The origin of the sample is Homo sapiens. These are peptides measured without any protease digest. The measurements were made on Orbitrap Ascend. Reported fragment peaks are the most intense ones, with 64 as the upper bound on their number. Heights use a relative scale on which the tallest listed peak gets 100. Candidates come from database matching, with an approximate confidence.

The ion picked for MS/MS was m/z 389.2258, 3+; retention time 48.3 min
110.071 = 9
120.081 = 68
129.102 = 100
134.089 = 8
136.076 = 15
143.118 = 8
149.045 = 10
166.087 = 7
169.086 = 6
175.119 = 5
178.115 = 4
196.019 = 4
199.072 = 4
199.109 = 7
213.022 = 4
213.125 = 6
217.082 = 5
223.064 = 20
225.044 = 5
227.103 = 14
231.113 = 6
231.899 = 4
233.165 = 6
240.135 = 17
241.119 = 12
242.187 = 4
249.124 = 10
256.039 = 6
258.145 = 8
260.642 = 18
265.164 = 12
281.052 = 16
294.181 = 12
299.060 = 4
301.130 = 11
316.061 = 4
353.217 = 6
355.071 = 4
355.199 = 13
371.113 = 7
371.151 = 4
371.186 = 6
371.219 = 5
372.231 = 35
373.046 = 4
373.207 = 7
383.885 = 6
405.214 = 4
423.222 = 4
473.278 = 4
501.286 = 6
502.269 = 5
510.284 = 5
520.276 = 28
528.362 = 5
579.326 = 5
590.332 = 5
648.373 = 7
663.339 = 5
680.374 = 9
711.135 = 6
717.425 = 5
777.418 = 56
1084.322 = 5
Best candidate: KEFLKPEKF
Assignment confidence: firm, 99%
Mods: none | Elemental formula: C57H88N12O14 | Calculated monoisotopic mass: 1164.6543 Da | Precursor error: +1.1 ppm | Share of listed intensity explained: 34% | Bond coverage: 7 of 8 | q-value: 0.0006 | From protein: Prolyl 3-hydroxylase OGFOD1 (OGFOD1, Q8N543) | Taxon: Homo sapiens | Order not fixed by the main ion series: K1-E2
Fragment matches:
120.08,imm. F
372.23,b6^2
520.28,y4
260.64,y4^2
240.14,b2-H2O
355.20,int. KPE
294.18,y2
241.12,b2-NH3
258.15,b2
648.37,y5
166.09,y1
502.27,y4-H2O
510.28,y8-H2O^2
405.21,b3
423.22,y3